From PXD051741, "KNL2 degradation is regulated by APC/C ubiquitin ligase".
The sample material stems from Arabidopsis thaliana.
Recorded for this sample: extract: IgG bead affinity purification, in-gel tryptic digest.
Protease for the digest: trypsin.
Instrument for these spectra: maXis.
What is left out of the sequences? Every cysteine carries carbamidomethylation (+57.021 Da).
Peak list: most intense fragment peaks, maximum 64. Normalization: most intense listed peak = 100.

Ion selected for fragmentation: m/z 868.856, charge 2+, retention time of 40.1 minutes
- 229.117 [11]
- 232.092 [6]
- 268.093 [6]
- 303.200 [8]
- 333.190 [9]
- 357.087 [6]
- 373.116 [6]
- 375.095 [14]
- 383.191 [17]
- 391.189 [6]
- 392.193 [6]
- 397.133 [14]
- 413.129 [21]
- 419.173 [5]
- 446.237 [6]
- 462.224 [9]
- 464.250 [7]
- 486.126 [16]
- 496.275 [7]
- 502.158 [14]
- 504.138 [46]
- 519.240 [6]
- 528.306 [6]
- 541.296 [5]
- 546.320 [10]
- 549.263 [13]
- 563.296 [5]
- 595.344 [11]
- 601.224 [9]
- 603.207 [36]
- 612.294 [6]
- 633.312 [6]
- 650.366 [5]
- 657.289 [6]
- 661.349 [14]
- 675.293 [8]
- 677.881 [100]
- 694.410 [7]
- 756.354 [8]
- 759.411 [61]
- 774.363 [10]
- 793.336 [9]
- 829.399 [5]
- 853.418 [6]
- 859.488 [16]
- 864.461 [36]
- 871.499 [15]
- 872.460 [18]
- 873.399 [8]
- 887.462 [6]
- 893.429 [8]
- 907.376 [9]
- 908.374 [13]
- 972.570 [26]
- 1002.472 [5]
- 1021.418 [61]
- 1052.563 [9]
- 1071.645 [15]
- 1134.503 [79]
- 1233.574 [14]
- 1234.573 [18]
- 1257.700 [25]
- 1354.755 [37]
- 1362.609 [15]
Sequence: (+42.01)-DGCEVINNEDSEWK
How sure: 80%
Measured neutral mass: 1735.697 Da
Interpreted peaks: 333.190: y2; 357.087: b3-H2O; 375.095: b3; 486.126: b4-H2O; 504.138: b4; 549.263: y4; 603.207: b5; 793.336: y6; 907.376: y7; 1021.418: y8; 1134.503: y9; 1233.574: y10; 1234.573: y10 13C; 1362.609: y11